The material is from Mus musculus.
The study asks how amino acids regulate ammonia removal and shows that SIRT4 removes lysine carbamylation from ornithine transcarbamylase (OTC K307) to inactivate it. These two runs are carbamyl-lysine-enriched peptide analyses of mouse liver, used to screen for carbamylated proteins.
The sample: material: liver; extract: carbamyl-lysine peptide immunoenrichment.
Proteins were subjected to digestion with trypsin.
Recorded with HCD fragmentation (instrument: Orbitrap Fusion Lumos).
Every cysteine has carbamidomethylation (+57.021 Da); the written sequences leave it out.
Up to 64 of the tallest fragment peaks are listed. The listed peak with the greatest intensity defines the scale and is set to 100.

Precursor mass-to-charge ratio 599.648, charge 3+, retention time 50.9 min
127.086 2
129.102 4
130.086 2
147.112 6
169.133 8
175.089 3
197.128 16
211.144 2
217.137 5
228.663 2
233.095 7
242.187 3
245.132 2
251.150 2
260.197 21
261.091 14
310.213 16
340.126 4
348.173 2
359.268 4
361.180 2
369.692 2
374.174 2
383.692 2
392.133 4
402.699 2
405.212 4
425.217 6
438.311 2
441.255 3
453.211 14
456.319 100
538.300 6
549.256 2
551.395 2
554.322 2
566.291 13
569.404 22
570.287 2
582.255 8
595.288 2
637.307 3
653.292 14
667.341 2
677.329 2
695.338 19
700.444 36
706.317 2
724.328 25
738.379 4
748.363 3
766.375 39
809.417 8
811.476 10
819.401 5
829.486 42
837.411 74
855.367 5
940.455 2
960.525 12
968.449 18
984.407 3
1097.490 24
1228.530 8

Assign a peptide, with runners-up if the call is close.
ISDHLEAAMEMIPVLK 99%

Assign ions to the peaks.
129.10 = y1-H2O, 130.09 = y1-NH3, 147.11 = y1, 169.13 = internal PV-CO, 197.13 = internal PV, 211.14 = internal IP, 217.14 = internal MI-CO, 228.66 = y4 2+, 233.10 = internal ME-CO, 242.19 = y2-H2O, 245.13 = internal MI, 251.15 = internal HL, 260.20 = y2, 261.09 = internal ME, 310.21 = internal IPV, 340.13 = internal SDH, 348.17 = b6 2+, 359.27 = y3, 374.17 = internal EMI, 383.69 = b7 2+, 392.13 = internal MEM, 425.22 = a4, 438.31 = y4-H2O, 441.26 = internal MIPV, 453.21 = b4, 456.32 = y4, 538.30 = a5, 549.26 = b10 2+, 566.29 = b5, 569.40 = y5, 667.34 = a6, 677.33 = b6-H2O, 695.34 = b6, 700.44 = y6, 738.38 = a7, 748.36 = b7-H2O, 766.38 = b7, 809.42 = a8, 811.48 = y7-H2O, 819.40 = b8-H2O, 829.49 = y7, 837.41 = b8, 940.46 = a9, 960.53 = y8, 968.45 = b9, 1097.49 = b10, 1228.53 = b11

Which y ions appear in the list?
y1, y2, y3, y4, y5, y6, y7 and y8.

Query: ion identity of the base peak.
mz=456.319; ion=y4; description=the last 4 residues (PVLK), charge 1+

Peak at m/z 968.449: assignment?
The peak at m/z 968.449 belongs to b9, i.e. the first 9 residues (ISDHLEAAM), charge 1+.

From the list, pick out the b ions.
b4, b5, b6, b7, b8, b9, b10 and b11.